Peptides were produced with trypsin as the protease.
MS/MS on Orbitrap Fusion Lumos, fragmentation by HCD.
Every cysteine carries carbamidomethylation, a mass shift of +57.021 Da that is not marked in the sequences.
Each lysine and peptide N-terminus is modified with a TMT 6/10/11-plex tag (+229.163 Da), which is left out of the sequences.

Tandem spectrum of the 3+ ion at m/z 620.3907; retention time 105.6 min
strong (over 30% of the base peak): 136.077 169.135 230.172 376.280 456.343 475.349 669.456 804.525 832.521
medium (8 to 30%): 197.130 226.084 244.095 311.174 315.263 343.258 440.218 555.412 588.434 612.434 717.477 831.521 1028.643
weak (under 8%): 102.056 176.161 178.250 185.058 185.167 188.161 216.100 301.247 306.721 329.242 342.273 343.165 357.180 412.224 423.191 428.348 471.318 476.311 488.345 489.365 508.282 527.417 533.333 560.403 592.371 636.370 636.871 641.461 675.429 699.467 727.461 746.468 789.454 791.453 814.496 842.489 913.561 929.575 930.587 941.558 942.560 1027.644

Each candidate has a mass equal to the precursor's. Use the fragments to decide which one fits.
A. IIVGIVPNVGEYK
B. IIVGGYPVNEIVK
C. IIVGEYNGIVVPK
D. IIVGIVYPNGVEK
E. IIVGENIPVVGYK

B
b and y ion matches: 5 for A, 15 for B, 5 for C, 5 for D and 5 for E.

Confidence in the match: 99%
Peak identities: 102.056: immonium E | 136.077: immonium Y | 169.135: internal PV-CO | 197.130: internal PV | 216.100: internal NE-CO | 226.084: internal NE-H2O | 230.172: cleaved tag | 244.095: internal NE | 311.174: internal PVN | 315.263: a1 | 343.165: internal VNE | 343.258: b1 | 357.180: internal NEI | 376.280: y1 | 428.348: a2 | 440.218: internal PVNE | 456.343: b2 | 475.349: y2 | 527.417: a3 | 555.412: b3 | 588.434: y3 | 612.434: b4 | 641.461: a5 | 669.456: b5 | 699.467: y4-H2O | 717.477: y4 | 804.525: a6 | 831.521: y5 | 832.521: b6 | 913.561: y6-NH3 | 929.575: b7 | 930.587: y6 | 1027.644: y7 | 1028.643: b8